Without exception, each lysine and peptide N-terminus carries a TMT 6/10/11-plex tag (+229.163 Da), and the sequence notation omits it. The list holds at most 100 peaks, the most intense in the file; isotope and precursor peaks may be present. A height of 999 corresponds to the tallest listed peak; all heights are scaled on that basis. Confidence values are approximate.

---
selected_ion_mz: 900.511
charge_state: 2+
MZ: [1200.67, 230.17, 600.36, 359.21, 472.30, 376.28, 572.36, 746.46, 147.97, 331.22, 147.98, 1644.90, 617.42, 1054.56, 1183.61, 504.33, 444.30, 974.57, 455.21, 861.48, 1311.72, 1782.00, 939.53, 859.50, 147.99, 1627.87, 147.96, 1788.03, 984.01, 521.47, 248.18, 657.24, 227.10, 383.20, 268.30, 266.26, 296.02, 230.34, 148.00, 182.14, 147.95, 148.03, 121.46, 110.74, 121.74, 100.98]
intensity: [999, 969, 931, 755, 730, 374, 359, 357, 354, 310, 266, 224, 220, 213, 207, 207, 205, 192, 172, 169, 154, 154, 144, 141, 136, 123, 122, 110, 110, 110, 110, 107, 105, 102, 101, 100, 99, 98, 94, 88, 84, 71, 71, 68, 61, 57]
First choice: ELQPELDELQK
Chance of being right: 99%
Formula: C74[13C]8H136N16[15N]2O26 | Share of listed intensity explained: 70% | Bonds covered: 9 of 10 | Order taken from the database: P4-E5
Annotation:
y8	1200.67
cleaved tag	230.17
b3	600.36
b1	359.21
b2	472.30
y1	376.28
a3	572.36
y4	746.46
a1	331.22
y3	617.42
b7	1054.56
b8	1183.61
y2	504.33
a2	444.30
y6	974.57
int PELD	455.21
y5	861.48
b6	939.53
int PE	227.10

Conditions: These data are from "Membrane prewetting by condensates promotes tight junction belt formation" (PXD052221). Material from Canis lupus familiaris was analysed. The peptides come from proteins digested with trypsin. Instrument of acquisition: Orbitrap Fusion Lumos.